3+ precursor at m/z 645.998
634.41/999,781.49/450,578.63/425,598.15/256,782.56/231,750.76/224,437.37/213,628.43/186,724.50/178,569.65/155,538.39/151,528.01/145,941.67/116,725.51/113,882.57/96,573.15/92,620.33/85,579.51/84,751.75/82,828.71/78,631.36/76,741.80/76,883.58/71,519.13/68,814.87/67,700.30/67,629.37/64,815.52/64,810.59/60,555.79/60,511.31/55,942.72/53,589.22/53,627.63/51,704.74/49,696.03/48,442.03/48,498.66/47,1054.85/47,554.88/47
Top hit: EGATGLEGLLLTGWTFDR, fairly confident
PTMs: none
Explained intensity: 54%
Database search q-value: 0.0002
Species: Mus musculus
Neutral mass: 1934.972 Da
Residues the ladder does not order: E1-L6, E7-L9, F16-R18
Fragment matches:
- y3, 437.37
- y4, 538.39
- y5, 724.50
- y6, 781.49
- y7, 882.57
- y7^2+, 442.03
- y9^2+, 554.88
- y12^2+, 704.74
- b10, 941.67
- b11, 1054.85
- b11^2+, 528.01
- b12^2+, 578.63
- b15^2+, 750.76
- b6-18, 511.31
- b9-18, 810.59
- b12-18^2+, 569.65
- b13-18^2+, 598.15
- y6 13C, 782.56
- b10 13C, 942.72

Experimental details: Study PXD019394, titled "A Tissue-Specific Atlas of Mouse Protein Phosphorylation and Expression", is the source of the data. The sample analysed here came from Mus musculus. Recorded for this sample: run type: fraction series; material: brain; extract: whole proteome, in-gel tryptic digest; fraction: 3. Proteins were subjected to digestion with trypsin. Instrument: LTQ Orbitrap, CID. Fragment masses are of low resolution, good to about 0.5 m/z.